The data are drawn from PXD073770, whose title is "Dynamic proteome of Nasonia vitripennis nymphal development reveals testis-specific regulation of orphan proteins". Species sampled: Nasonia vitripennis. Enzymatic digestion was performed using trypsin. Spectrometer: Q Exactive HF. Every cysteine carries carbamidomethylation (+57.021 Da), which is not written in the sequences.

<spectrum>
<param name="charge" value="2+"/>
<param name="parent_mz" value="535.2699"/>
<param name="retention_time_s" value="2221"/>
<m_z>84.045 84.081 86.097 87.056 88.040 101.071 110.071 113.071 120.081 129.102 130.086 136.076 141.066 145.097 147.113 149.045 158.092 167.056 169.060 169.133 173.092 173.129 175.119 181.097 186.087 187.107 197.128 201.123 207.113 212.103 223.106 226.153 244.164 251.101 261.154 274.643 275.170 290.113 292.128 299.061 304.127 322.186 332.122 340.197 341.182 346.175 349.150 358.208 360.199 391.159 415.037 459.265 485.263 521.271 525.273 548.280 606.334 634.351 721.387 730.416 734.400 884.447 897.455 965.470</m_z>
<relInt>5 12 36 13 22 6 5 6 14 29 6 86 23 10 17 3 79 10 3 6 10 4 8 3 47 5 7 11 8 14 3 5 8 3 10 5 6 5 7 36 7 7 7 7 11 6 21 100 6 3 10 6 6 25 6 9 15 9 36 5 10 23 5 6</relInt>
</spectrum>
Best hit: NAYSLYPNK (firm, 99%)
Mass error: +1.2 ppm | Explained intensity: 65% | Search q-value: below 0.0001 | Organism: Nasonia vitripennis | Observed mass: 1068.525 Da | Stretches of unproven order: N1-A2
Fragment matches:
358.208 → y(3)
136.076 → Imm-Y
158.092 → a(2)
186.087 → b(2)
86.097 → Imm-L/I
721.387 → y(6)
129.102 → y(1)-H2O
521.271 → y(4)
884.447 → y(7)
349.150 → b(3)
147.113 → y(1)
212.103 → internal PN
87.056 → a(1)
84.081 → Imm-K-NH3
341.182 → y(3)-NH3
201.123 → internal SL
261.154 → y(2)
634.351 → y(5)
332.122 → b(3)-NH3
340.197 → y(3)-H2O
130.086 → y(1)-NH3
173.129 → internal SL-CO
169.060 → b(2)-NH3
251.101 → internal YS
223.106 → internal YS-CO